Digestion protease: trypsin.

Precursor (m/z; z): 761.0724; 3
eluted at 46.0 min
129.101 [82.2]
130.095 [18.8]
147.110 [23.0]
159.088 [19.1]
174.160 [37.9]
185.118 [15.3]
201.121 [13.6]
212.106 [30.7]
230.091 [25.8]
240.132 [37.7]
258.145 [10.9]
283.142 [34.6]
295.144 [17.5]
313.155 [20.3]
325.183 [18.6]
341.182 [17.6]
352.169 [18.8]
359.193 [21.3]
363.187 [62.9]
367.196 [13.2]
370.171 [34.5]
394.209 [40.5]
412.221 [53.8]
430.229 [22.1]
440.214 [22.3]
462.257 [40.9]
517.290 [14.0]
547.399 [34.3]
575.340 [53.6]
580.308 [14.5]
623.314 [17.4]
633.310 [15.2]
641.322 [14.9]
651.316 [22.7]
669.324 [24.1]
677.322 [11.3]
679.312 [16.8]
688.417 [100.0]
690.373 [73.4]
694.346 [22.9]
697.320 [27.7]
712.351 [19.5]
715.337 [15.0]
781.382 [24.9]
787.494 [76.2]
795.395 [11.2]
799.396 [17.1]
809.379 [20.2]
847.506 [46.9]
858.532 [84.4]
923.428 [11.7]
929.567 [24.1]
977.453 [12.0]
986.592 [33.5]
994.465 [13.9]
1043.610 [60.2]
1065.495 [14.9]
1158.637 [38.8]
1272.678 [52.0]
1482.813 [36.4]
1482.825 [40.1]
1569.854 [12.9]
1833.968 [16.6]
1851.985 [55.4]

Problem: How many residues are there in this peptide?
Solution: Residue count: 24.

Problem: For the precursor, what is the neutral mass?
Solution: With 1.00728 as the proton mass, (m/z − 1.00728) × 3 = 2280.195 Da.

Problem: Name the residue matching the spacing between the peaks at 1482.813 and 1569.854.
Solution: Between the peaks lies a gap of 87.041, matching serine (S), for which the residue mass is 87.032.

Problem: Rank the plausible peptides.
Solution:
  GTVTAPNASPINDGGAAVILVSEK	0.99

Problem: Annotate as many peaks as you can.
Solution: 129.101 (y1-18), 147.110 (y1), 201.121 (internal TV), 240.132 (b3-18), 258.145 (b3), 283.142 (internal APN), 341.182 (b4-18), 359.193 (b4), 363.187 (y3), 370.171 (internal PNAS), 412.221 (b5-18), 430.229 (b5), 440.214 (internal PIND), 462.257 (y4), 575.340 (y5), 580.308 (internal PNASPI), 623.314 (b7-18), 641.322 (b7), 688.417 (y6), 694.346 (b8-18), 781.382 (b9-18), 787.494 (y7), 799.396 (b9), 858.532 (y8), 929.567 (y9), 986.592 (y10), 1043.610 (y11), 1158.637 (y12), 1272.678 (y13), 1482.813 (y15), 1569.854 (y16), 1833.968 (y19-18), 1851.985 (y19)